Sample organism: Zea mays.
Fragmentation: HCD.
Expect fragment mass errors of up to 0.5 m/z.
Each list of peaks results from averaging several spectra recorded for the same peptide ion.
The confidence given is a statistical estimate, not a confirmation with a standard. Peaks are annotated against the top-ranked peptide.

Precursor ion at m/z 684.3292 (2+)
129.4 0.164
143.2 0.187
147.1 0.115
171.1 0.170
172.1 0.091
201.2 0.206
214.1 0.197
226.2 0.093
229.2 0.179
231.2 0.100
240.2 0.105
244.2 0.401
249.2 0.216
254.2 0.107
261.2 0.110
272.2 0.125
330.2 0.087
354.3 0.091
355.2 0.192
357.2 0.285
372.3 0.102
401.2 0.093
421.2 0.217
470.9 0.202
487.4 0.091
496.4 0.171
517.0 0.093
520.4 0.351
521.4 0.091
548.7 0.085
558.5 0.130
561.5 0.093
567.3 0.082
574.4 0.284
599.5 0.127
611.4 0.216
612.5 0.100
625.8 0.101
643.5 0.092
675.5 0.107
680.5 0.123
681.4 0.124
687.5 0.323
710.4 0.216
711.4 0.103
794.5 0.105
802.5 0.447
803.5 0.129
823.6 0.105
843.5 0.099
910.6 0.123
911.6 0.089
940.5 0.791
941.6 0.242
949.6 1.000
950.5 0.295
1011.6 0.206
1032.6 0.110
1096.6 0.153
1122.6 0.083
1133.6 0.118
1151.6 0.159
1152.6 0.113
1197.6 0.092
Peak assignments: 147.1 [y1] | 372.3 [y3] | 487.4 [y4] | 574.4 [y5] | 687.5 [y6] | 802.5 [y7] | 949.6 [y8] | 1096.6 [y9] | 1197.6 [y10] | 599.5 [y10++] | 171.1 [b2] | 272.2 [b3] | 681.4 [b6] | 794.5 [b7] | 226.2 [y2-H2O] | 354.3 [y3-H2O] | 355.2 [y3-NH3] | 254.2 [b3-H2O] | 401.2 [b4-H2O] | 143.2 [a2] | 244.2 [y2 or a3] | 675.5 [precursor-H2O++] | 803.5 [y7 iso1] | 950.5 [y8 iso1]
Rank 1: VATM[+15.9949]FDLSDQPK
Posterior probability: 99%
Molecular formula: C59H94N14O21S | Calculated mass: 1366.6439 Da